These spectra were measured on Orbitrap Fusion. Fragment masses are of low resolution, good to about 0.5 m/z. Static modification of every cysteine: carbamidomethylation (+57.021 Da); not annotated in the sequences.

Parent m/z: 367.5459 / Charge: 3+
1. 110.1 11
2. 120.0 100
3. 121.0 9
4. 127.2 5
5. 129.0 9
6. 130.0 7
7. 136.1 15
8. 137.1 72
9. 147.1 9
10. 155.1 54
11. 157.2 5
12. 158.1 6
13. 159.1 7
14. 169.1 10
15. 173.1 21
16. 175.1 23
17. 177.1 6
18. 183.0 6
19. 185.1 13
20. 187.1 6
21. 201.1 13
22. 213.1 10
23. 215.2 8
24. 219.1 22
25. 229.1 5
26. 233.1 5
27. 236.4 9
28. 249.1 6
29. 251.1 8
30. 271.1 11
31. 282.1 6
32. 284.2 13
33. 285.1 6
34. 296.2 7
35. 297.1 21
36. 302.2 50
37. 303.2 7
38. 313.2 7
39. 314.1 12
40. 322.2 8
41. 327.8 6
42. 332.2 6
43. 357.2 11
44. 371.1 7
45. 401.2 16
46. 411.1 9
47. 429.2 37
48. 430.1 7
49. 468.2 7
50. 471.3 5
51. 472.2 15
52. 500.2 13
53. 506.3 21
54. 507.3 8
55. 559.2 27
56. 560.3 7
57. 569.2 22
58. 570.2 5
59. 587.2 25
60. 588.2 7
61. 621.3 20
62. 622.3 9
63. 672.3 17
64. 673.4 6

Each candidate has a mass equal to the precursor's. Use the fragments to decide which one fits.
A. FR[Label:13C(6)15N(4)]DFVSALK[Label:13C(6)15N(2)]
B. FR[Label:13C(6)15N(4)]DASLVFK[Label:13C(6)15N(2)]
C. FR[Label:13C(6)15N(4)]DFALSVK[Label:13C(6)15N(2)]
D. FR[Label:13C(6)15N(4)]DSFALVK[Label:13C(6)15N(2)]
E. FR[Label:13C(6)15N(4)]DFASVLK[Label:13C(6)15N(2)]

B, sequence FR[Label:13C(6)15N(4)]DASLVFK[Label:13C(6)15N(2)]. Match counts for b and y ions: 6 for A, 11 for B, 7 for C, 8 for D and 6 for E.

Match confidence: 0.99
Peak assignments: 120.0 -> immonium F | 137.1 -> y1-H2O | 155.1 -> y1 | 302.2 -> y2 | 429.2 -> b3 | 587.2 -> b5 | 569.2 -> b5-H2O | 297.1 -> b2-NH3 | 672.3 -> y6 | 401.2 -> y3 | 500.2 -> b4 | 201.1 -> y3^2+ | 314.1 -> b2 | 215.2 -> b3^2+ | 296.2 -> b2-H2O | 588.2 -> b5 isotope | 430.1 -> b3 isotope | 673.4 -> y6 isotope